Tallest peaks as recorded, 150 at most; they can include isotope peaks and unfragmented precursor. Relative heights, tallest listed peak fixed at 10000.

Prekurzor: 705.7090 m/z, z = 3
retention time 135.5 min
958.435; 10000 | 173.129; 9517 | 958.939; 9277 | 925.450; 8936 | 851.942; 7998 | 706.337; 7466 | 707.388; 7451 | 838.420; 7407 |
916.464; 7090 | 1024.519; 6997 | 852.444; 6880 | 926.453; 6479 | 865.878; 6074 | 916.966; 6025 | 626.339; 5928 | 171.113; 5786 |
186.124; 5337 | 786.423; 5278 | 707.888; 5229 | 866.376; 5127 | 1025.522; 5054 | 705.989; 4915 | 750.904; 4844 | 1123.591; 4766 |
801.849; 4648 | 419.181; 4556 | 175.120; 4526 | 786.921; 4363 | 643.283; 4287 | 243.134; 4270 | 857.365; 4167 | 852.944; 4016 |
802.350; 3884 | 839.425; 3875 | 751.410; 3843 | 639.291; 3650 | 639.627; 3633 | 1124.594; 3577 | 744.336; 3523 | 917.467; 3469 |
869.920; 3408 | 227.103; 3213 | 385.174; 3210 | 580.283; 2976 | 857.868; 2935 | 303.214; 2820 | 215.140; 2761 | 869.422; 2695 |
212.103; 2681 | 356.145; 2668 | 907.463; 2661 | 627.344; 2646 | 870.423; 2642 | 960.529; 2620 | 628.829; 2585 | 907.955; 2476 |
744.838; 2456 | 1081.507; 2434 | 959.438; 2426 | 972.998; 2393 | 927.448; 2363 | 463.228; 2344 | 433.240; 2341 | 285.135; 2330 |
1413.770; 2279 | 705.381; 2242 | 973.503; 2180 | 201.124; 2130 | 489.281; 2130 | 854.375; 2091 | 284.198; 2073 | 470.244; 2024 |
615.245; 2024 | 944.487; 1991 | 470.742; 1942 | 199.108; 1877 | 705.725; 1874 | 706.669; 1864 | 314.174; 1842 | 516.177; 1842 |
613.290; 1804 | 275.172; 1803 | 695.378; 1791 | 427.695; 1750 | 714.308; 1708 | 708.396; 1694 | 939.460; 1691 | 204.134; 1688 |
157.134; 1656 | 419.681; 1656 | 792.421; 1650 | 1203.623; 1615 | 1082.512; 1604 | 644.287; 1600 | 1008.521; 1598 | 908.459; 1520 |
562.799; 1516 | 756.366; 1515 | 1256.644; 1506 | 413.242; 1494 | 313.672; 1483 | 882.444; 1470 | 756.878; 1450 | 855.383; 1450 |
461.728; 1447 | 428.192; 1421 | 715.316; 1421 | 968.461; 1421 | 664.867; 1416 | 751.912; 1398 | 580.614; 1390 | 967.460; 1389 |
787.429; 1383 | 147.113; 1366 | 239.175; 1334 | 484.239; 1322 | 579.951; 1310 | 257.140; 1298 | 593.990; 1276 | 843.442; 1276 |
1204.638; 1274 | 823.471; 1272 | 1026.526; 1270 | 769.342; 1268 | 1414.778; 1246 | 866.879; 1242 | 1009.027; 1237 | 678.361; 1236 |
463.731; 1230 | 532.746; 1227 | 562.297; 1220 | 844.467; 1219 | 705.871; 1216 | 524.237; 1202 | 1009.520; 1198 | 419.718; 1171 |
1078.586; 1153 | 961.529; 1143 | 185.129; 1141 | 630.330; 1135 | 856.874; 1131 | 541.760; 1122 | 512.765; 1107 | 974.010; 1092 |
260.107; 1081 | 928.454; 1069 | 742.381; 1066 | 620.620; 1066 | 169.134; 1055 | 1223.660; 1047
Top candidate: VAIEMASPLGWHKYVGTAGK
ID confidence: near certain, 99%
Mods: none
Elemental formula: C97H151N25O26S
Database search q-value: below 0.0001
Taxon: Staphylococcus aureus
Annotated peaks:
147.113: y1
171.113: b2
186.124: y2-H2O
204.134: y2
275.172: y3
284.198: b3
314.174: AIE internal
413.242: b4
433.240: y5
695.378: y7
707.388: y13++
707.888: y13++ iso1
708.396: y13++ iso2
750.904: y14++
751.410: y14++ iso1
751.912: y14++ iso2
786.423: y15++
786.921: y15++ iso1
787.429: y15++ iso2
823.471: y8
851.942: y16++
852.444: y16++ iso1
852.944: y16++ iso2
907.463: y17-H2O++
916.464: y17++
916.966: y17++ iso1
917.467: y17++ iso2
960.529: y9
961.529: y9 iso1
972.998: y18++
973.503: y18++ iso1
974.010: y18++ iso2
1008.521: y19++
1009.027: y19++ iso1
1009.520: y19++ iso2
1203.623: y11
1413.770: y13
1414.778: y13 iso1
Looks chimeric with: HFKDDPNINPEEC[+57.0215]VVVSPDHGGVTR, charge 4, m/z 705.34; its peaks: y1 175.120, b2 285.135, y5 489.281, y6 626.339, b5 643.283, y8 838.420, y9 925.450, b8 967.460, y10 1024.519, b9 1081.507, y11 1123.591

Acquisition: The origin of the sample is Staphylococcus aureus. Experimental condition: material: cytoplasmic proteins; method: label-free nanoLC-MS/MS. Digestion of the proteins employed trypsin.